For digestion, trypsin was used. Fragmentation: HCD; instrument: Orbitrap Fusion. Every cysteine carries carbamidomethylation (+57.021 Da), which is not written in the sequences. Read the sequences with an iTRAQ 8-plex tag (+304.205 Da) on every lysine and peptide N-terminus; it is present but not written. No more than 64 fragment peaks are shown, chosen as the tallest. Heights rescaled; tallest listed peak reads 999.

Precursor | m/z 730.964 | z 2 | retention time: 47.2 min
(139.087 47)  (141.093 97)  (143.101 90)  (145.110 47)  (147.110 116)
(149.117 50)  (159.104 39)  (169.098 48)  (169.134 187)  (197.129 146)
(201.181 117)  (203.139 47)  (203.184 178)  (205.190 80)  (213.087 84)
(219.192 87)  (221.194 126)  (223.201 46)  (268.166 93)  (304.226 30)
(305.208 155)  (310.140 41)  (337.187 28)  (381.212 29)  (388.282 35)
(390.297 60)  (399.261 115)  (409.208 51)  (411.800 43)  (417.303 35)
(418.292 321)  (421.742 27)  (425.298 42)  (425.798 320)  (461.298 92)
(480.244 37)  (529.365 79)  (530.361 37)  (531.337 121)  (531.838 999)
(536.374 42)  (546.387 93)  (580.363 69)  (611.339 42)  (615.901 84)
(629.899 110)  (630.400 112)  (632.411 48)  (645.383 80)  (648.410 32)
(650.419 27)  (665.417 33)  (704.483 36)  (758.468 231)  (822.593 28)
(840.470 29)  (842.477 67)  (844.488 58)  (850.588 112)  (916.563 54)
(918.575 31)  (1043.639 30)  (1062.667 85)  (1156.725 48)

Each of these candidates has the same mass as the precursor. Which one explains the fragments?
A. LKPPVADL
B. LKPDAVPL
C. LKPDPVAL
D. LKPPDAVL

The answer is C. Number of matched b and y ions: 5 for A, 8 for B, 11 for C and 6 for D.

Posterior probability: 0.98
Assignments: 203.139 -> y2; 268.166 -> int PVA; 310.140 -> int PDP; 390.297 -> a1; 399.261 -> y4; 409.208 -> int PDPV; 418.292 -> b1; 480.244 -> int PDPVA; 531.838 -> b4^2; 580.363 -> b5^2; 611.339 -> y6; 629.899 -> b6^2; 630.400 -> b6^2 M+1; 645.383 -> int KPD; 665.417 -> b7^2; 822.593 -> a2; 850.588 -> b2; 1043.639 -> y7; 1062.667 -> b4